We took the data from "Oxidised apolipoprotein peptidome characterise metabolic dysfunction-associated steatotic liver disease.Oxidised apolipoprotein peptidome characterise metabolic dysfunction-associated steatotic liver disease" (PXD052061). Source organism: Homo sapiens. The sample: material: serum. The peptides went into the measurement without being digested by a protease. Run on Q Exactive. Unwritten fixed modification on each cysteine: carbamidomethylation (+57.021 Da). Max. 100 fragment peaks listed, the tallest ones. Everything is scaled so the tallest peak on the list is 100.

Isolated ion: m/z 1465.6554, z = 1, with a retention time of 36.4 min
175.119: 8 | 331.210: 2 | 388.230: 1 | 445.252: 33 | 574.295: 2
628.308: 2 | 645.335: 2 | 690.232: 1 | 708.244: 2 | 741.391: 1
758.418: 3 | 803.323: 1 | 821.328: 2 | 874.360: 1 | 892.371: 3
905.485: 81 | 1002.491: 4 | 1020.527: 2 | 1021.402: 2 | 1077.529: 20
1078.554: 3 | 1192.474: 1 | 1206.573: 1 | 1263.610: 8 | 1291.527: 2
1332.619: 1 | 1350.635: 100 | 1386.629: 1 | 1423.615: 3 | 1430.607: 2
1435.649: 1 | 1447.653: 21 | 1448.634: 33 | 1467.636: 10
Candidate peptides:
* DSGEGDFLAEGGGVR, 99%
Mods: none
Calculated mass: 1464.6481 Da
Explained intensity: 94%
Peak annotations: 1350.635: y14 | 905.485: y9 | 1448.634: precursor-NH3 | 445.252: y5 | 1447.653: precursor-H2O | 1077.529: y11 | 175.119: y1 | 1263.610: y13 | 1002.491: y10-H2O | 892.371: b9 | 758.418: y8 | 1021.402: b10 | 628.308: y7-NH3 | 645.335: y7 | 821.328: b8 | 574.295: y6 | 708.244: b7 | 1020.527: y10 | 1291.527: b14 | 331.210: y3 | 874.360: b9-H2O | 388.230: y4 | 741.391: y8-NH3 | 803.323: b8-H2O | 1332.619: y14-H2O | 690.232: b7-H2O | 1192.474: b13 | 1206.573: y12